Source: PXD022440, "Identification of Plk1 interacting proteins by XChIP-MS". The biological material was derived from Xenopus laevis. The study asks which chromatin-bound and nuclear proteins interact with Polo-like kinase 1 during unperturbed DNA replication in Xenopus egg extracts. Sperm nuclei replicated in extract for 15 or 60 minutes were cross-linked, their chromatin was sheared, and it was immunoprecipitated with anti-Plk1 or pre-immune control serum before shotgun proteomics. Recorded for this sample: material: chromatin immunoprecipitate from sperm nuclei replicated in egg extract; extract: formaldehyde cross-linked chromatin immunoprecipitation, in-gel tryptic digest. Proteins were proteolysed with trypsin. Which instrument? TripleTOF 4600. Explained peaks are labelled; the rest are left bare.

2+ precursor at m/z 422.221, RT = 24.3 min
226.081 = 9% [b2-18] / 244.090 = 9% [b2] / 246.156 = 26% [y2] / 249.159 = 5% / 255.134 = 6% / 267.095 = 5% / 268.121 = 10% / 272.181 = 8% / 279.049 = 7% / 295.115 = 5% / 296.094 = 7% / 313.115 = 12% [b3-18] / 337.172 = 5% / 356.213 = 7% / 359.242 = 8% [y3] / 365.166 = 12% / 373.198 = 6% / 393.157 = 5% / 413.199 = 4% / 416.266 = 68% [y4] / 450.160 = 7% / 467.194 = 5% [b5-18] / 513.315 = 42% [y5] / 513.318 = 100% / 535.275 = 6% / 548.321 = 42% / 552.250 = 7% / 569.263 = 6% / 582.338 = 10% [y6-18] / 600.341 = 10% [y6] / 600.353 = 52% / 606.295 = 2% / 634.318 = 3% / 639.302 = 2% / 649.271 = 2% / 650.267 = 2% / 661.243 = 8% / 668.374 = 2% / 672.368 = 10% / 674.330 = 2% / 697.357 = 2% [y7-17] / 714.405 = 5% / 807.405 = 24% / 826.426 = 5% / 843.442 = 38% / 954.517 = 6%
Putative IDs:
- ENSPGLAR [99%]
PTMs: none
Formula: C34H58N12O13
Bond coverage: 5 of 7
Protein match: Sidoreflexin (sfxn1.L, Q0IHC3)
Species: Xenopus laevis
Measured neutral mass: 842.427 Da